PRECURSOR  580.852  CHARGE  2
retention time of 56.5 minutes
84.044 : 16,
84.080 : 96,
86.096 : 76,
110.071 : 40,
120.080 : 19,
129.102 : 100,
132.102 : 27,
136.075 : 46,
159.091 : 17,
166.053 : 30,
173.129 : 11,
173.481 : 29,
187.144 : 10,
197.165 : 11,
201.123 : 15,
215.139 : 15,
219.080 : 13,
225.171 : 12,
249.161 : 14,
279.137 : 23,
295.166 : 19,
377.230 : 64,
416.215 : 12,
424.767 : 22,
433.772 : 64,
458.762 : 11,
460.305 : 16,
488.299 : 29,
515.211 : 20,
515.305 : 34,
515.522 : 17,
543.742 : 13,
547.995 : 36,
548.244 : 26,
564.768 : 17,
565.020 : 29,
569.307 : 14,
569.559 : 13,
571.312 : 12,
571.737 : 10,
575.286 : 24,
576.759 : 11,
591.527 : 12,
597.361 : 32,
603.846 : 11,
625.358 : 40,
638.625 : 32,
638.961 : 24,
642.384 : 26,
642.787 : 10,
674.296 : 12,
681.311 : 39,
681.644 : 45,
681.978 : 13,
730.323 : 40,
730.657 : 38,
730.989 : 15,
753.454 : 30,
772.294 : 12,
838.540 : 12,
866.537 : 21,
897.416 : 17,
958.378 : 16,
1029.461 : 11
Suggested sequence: RIFAHKIYL
Confidence in the match: 0.95
Elemental formula: C57H89N15O11
Calculated mass: 1159.6866 Da
Intensity explained: 42%
Bond coverage: 5 of 8
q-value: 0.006
Observed mass: 1159.689 Da
Residues whose order the peaks leave open: R1-A4
What each peak is: 84.080 -> Imm-K-NH3, 86.096 -> Imm-L/I, 433.772 -> b7++, 377.230 -> b6++, 136.075 -> Imm-Y, 625.358 -> b5, 110.071 -> Imm-H, 515.305 -> b8++, 597.361 -> a5, 753.454 -> b6, 488.299 -> b4, 132.102 -> y1, 424.767 -> b7-H2O++, 866.537 -> b7, 120.080 -> Imm-F, 295.166 -> y2, 460.305 -> a4, 838.540 -> a7

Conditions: The origin of the sample is Homo sapiens. The sample: run type: fraction series; strain: SK-N-MC expressing HLA-A*02:01; material: cells; health: Ewing sarcoma; treatment: interferon gamma; dose: 100 IU/mL; time: 24 h; extract: HLA class I peptides (bb7.2 immunoprecipitation); fraction: 3. No protease was added before measurement. Which instrument and fragmentation? Orbitrap Fusion and HCD.